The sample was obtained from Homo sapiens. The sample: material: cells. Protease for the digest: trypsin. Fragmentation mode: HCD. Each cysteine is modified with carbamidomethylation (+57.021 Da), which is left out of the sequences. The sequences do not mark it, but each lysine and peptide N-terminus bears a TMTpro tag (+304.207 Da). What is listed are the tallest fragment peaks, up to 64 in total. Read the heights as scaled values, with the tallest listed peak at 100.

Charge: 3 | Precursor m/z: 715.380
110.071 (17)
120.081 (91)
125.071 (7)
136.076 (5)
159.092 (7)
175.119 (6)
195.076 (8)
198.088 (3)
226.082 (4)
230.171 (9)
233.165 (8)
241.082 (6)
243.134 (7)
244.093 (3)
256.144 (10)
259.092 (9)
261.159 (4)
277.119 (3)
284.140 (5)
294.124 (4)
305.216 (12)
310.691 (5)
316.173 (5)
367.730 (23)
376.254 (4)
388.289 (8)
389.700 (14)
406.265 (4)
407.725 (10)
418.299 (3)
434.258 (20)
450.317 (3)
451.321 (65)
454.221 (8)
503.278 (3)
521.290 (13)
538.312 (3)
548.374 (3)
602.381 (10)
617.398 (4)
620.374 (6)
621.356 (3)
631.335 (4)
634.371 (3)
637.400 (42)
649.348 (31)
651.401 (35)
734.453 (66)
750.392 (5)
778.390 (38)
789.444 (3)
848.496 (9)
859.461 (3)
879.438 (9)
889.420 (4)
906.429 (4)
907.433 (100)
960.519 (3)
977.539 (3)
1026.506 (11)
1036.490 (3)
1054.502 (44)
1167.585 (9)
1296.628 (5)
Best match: ESQEEFLENPWK
Match probability: 0.99
Modified residues: only the fixed ones | Chemical formula: C85[13C]14H148N18[15N]4O30 | Monoisotopic mass: 2143.1083 Da | Matched intensity: 80% | Bonds covered: 11 of 11 | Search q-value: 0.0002 | Species: Homo sapiens | Observed mass: 2143.118 Da | Order not shown by the fragments: none
Assigned peaks: 451.321 -> y1 | 637.400 -> y2 | 734.453 -> y3 | 367.730 -> y3^2 | 848.496 -> y4 | 977.539 -> y5 | 434.258 -> b1 | 521.290 -> b2 | 649.348 -> b3 | 778.390 -> b4 | 907.433 -> b5 | 1054.502 -> b6 | 1167.585 -> b7 | 1296.628 -> b8 | 620.374 -> y2-NH3 | 310.691 -> y2-NH3^2 | 960.519 -> y5-NH3 | 503.278 -> b2-H2O | 631.335 -> b3-H2O | 889.420 -> b5-H2O | 1036.490 -> b6-H2O | 406.265 -> a1 | 621.356 -> a3 | 750.392 -> a4 | 879.438 -> a5 | 1026.506 -> a6 | 226.082 -> internal EN-H2O | 233.165 -> internal FL-CO | 241.082 -> internal EE-H2O | 243.134 -> internal LE | 244.093 -> internal EN | 256.144 -> internal PW-CO | 259.092 -> internal EE | 261.159 -> internal FL | 277.119 -> internal EF | 284.140 -> internal PW | 120.081 -> imm F | 159.092 -> imm W | 305.216 -> whole tag